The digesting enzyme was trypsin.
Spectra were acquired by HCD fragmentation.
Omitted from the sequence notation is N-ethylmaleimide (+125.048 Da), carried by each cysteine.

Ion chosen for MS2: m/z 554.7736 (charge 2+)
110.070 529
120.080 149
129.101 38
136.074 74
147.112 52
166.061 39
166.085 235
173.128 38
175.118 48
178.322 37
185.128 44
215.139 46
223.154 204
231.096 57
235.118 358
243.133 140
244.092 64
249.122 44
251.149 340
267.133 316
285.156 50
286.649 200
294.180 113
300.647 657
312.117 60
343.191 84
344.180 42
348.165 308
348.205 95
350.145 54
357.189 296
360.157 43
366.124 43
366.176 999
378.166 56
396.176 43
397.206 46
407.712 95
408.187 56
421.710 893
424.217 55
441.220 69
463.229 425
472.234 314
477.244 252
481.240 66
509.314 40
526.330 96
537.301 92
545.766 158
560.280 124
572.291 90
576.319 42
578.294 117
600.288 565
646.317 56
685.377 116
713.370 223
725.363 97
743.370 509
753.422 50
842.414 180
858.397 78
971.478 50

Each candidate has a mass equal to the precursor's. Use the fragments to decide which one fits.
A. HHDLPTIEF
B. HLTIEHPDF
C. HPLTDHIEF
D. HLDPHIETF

(D)
A count of matched b and y ions gives 6 for A, 6 for B, 6 for C and 17 for D.

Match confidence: firm, 99%
Peak annotations:
ion	m/z
y1	166.085
y2	267.133
y3	396.176
y5	646.317
y6	743.370
y7	858.397
y8	971.478
b2	251.149
b3	366.176
b4	463.229
b5	600.288
b5(2+)	300.647
b6	713.370
b6(2+)	357.189
b7	842.414
b7(2+)	421.710
b8(2+)	472.234
y2-H2O	249.122
y3-H2O	378.166
y6-H2O	725.363
b3-H2O	348.165
a2	223.154
a5	572.291
a6	685.377
prec-H2O(2+)	545.766
int(IE-CO)	215.139
int(ET)	231.096
int(PH)	235.118
int(IE)	243.133
int(IET)	344.180
int(PHI)	348.205
int(DPH)	350.145
int(PHIE)	477.244
int(HIET)	481.240
int(PHIET)	578.294
imm. H	110.070
imm. F	120.080